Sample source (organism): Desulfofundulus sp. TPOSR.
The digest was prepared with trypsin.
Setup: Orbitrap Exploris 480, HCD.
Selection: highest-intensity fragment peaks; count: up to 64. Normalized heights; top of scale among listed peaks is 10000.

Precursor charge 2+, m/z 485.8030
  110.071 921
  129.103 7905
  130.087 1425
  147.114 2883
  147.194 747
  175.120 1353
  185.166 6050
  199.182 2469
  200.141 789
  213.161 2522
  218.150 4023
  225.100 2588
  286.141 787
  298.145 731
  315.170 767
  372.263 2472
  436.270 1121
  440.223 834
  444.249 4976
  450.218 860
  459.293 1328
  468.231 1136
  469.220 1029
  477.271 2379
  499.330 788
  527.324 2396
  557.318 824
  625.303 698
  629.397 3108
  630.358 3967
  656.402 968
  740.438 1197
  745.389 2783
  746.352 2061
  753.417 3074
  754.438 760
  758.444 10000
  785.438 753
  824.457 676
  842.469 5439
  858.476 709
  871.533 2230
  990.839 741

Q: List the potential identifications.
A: VLEAVSPKK
Reliability: 99%
Competing matches: none

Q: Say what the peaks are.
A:
* 758.444 = y7
* 129.103 = y1-H2O
* 185.166 = a2
* 629.397 = y6
* 147.114 = y1
* 213.161 = b2
* 372.263 = y3
* 871.533 = y8
* 130.087 = y1-NH3
* 459.293 = y4
* 740.438 = y7-H2O
* 436.270 = y8²⁺

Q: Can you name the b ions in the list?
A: b2.

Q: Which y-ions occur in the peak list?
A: y1, y3, y4, y6, y7 and y8.

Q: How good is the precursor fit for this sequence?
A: The calculated m/z equals 485.8002; accordingly, the error equals +5.7 ppm.

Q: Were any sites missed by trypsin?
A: Uncut after K8; total 1.